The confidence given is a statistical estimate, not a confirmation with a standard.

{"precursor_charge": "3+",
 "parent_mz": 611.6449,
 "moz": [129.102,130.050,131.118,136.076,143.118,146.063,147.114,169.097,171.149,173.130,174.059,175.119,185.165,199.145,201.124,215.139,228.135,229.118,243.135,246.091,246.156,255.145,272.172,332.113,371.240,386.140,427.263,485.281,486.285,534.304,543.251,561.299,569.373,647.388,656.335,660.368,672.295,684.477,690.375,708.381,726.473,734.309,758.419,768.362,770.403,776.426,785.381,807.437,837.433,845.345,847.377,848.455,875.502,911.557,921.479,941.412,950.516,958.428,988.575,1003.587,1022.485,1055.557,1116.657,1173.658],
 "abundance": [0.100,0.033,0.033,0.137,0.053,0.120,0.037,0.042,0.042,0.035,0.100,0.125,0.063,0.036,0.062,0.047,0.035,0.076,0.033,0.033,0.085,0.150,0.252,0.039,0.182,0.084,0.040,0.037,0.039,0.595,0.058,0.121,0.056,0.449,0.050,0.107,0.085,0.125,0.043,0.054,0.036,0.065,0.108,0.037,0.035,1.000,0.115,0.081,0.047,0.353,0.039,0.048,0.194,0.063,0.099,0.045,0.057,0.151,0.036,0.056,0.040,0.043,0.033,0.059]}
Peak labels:
776.43: y6
534.30: y4
647.39: y5
845.35: b7
272.17: y2
875.50: y7
371.24: y3
958.43: b8
255.15: y2-NH3
136.08: Imm-Y
175.12: y1
146.06: a1
758.42: y6-H2O
174.06: b1
229.12: int VE
201.12: int VE-CO
1173.66: y10
215.14: int EL-CO
941.41: b8-NH3
486.29: y8-NH3^2
988.58: y8
243.14: int EL
1116.66: y9
Peptide: [Acetyl]-MENDKGQLVELYVPR - 99%
Chemical formula: C80H129N21O26S
Monoisotopic mass: 1831.9138 Da
Precursor mass error: -0.5 ppm
Intensity explained: 65%
Bonds covered: 11 of 14
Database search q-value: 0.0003
Observed mass: 1831.913 Da
Stretches of unproven order: E2-K5

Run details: The study's record names Chlamydomonas reinhardtii and Saccharomyces cerevisiae. The sample: material: cell lysate; medium: full medium with 2% glucose; extract: GFP-Trap co-immunoprecipitation, on-bead tryptic digest. Proteins were subjected to digestion with trypsin. Acquired on Q Exactive HF. Peaks come from MaxQuant's processed lists, in which most multiply charged fragments are given as 1+.